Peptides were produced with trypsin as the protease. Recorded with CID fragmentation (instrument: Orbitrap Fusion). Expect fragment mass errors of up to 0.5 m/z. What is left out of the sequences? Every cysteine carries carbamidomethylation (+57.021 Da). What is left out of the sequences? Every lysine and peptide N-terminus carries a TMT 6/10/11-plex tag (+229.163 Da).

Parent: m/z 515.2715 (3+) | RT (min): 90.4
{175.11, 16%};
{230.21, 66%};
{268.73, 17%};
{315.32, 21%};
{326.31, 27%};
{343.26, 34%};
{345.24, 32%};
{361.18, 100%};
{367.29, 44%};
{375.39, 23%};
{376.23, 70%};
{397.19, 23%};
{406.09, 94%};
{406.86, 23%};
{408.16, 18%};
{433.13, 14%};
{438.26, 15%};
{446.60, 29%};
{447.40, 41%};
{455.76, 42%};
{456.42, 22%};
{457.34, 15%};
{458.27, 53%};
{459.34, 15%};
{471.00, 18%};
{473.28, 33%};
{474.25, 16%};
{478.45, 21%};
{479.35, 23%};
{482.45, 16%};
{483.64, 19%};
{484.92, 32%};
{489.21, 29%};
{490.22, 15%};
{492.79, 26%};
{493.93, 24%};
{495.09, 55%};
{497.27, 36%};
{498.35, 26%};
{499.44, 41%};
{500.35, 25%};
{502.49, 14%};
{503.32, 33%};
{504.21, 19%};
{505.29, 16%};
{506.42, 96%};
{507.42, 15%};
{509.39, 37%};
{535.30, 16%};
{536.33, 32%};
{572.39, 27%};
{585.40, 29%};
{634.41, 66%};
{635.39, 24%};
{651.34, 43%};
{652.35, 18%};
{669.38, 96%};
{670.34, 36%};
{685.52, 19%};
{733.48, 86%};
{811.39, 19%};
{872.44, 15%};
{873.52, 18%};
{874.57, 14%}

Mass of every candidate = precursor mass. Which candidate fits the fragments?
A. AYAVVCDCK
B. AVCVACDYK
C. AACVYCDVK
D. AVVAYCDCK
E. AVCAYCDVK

The answer is A.

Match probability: 0.99
Peak labels: y_4^2 406.09, b_5 733.48, y_1 376.23, b_4 634.41, b_5^2 367.29, y_3 651.34, y_5^2 455.76, b_6^2 447.40, prec-H2O^3 509.39, y_2 536.33, y_3^2 326.31, b_4+i 635.39, y_4 811.39, y_3+i 652.35, b_3 535.30, b_6-H2O^2 438.26